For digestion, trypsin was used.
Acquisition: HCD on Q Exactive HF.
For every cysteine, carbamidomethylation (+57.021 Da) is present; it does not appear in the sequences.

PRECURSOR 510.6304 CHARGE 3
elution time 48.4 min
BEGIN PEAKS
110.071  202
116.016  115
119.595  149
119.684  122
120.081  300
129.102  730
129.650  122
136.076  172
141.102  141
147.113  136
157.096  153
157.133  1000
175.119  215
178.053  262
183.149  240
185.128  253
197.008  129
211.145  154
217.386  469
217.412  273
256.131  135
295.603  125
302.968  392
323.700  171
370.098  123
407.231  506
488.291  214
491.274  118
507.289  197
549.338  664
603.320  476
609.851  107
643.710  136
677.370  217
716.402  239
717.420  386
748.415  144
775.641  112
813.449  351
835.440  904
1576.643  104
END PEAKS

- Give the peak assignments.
  147.11 y1, 488.29 y4, 603.32 y5, 716.40 y6, 813.45 y7, 407.23 y7++, 491.27 y9++, 549.34 b5, 323.70 b6++, 717.42 b7, 129.10 y1-H2O

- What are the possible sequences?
  [Gln->pyro-Glu]-QVKPLPAPLDGQRK (99%)

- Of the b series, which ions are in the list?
  b5, b6 and b7.